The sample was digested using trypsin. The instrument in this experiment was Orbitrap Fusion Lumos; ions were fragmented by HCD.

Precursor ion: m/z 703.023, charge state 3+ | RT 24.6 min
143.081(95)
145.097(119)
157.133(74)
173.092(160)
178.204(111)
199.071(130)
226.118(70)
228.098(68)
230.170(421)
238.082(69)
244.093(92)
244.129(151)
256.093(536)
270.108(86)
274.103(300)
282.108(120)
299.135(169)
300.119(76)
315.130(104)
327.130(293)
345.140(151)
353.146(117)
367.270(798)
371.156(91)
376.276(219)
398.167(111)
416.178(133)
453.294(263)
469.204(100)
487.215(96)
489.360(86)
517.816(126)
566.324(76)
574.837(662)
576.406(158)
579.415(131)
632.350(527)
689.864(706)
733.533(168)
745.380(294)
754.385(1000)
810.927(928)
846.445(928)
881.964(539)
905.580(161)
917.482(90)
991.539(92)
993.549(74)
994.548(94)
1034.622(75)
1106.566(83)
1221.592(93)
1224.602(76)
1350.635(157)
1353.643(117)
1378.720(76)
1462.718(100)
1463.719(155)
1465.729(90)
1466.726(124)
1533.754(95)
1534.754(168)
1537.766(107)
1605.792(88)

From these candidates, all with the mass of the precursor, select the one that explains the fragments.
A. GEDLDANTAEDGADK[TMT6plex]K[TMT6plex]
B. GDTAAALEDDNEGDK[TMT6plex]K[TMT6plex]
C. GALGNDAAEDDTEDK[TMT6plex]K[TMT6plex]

Answer: B

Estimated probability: 99%
Identified fragments:
- 143.08: AA internal
- 145.10: TA-CO internal
- 173.09: TA internal
- 226.12: TAA-H2O internal
- 230.17: tag ion
- 244.09: NE internal
- 244.13: TAA internal
- 256.09: b3-H2O
- 274.10: b3
- 327.13: b4-H2O
- 345.14: b4
- 367.27: y2 2+
- 376.28: y1
- 398.17: b5-H2O
- 416.18: b5
- 453.29: y4 2+
- 469.20: b6-H2O
- 487.22: b6
- 517.82: y5 2+
- 566.32: y6-NH3 2+
- 574.84: y6 2+
- 632.35: y7 2+
- 689.86: y8 2+
- 733.53: y2
- 745.38: y9-H2O 2+
- 754.39: y9 2+
- 810.93: y10 2+
- 846.45: y11 2+
- 881.96: y12 2+
- 905.58: y4
- 917.48: y13 2+
- 1034.62: y5
- 1378.72: y8